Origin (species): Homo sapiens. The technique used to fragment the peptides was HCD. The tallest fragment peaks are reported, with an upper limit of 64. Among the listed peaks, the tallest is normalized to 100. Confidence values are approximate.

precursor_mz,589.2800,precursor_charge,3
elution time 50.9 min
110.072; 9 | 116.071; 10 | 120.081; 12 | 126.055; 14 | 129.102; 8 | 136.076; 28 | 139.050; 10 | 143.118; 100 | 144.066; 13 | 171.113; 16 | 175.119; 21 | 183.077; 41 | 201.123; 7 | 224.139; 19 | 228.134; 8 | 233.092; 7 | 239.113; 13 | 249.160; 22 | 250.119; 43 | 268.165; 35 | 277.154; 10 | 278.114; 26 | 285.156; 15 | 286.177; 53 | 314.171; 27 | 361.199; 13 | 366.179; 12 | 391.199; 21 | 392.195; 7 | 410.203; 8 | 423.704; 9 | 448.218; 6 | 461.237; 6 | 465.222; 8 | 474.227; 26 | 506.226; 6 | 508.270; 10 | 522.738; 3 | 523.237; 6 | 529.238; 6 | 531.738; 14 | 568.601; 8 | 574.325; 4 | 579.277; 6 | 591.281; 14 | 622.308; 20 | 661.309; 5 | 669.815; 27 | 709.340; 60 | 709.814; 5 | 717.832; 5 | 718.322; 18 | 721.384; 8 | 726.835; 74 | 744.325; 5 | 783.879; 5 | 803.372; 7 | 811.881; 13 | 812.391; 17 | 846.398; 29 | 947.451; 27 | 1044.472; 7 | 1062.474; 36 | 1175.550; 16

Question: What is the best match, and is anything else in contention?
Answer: (+42.01)-TGINYLDTHSNFWR
Confidence in the match: very strong, 99%

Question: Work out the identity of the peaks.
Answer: 110.072: imm(H); 116.071: a1; 120.081: imm(F); 136.076: imm(Y); 143.118: int GI-28; 144.066: b1; 171.113: int GI; 175.119: y1; 183.077: b2-18; 228.134: int IN; 239.113: int TH; 249.160: int YL-28; 250.119: int NY-28; 277.154: int YL; 278.114: int NY; 285.156: int GIN; 286.177: a3; 314.171: b3; 361.199: y2; 391.199: int INY; 410.203: b4-18; 423.704: y6^2; 448.218: int GINY; 465.222: y7-18^2; 474.227: y7^2; 506.226: int NYLD; 508.270: y3; 522.738: y8-18^2; 531.738: y8^2; 579.277: y9-18^2; 591.281: b5; 622.308: y4; 661.309: y10-17^2; 669.815: y10^2; 709.340: y5; 717.832: y11-18^2; 718.322: y11-17^2; 726.835: y11^2; 803.372: y13-17^2; 811.881: y13^2; 846.398: y6; 947.451: y7; 1044.472: y8-18; 1062.474: y8; 1175.550: y9

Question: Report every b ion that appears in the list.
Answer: b1, b3 and b5.